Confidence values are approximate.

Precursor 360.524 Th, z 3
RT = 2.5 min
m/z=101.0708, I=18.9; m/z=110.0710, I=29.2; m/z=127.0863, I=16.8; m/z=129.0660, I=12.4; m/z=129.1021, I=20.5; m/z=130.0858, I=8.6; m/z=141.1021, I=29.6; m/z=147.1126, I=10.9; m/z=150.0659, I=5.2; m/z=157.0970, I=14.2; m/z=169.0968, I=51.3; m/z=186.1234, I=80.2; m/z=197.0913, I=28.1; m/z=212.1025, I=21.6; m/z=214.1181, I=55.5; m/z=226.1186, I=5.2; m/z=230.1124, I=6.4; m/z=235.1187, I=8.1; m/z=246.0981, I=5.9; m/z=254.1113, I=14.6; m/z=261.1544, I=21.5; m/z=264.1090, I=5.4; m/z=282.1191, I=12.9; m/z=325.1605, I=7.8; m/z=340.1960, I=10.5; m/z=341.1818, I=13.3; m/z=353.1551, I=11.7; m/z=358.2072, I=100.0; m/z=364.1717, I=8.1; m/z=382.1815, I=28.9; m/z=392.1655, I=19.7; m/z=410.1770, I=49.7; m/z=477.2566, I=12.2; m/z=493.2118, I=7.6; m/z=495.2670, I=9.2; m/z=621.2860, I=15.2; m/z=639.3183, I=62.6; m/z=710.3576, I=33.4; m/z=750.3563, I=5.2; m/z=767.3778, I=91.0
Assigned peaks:
  147.1126 y1 +K
  261.1544 y2 +N
  358.2072 y3 +P
  495.2670 y4 +H
  639.3183 y6 +GS
  710.3576 y7 +A
  767.3778 y8 +G
  214.1181 b2 +VN
  129.1021 y1-H2O
  130.0858 y1-NH3
  340.1960 y3-H2O
  341.1818 y3-NH3
  477.2566 y4-H2O
  750.3563 y8-NH3
  197.0913 b2-NH3
  186.1234 a2
  101.0708 internal-GA-CO
  129.0660 internal-GA
  157.0970 internal-VG
  212.1025 internal-PN
  235.1187 internal-HP
  264.1090 internal-GSH-H2O
  282.1191 internal-GSH
  353.1551 internal-AGSH
  110.0710 immonium H
Top candidate: VNVGAGSHPNK [confident, 99%]
PTMs: none
Chemical formula: C45H74N16O15
Bonds covered: 8 of 10
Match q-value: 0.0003
Measured neutral mass: 1078.550 Da
Stretches of unproven order: V1-N2, G6-S7

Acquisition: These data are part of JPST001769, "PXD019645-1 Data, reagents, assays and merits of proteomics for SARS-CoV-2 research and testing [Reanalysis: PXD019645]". The data also served to build spectral libraries for DIA and PRM assays of SARS-CoV-2 proteins. Protease for the digest: trypsin. Acquisition was done on Orbitrap Fusion Lumos.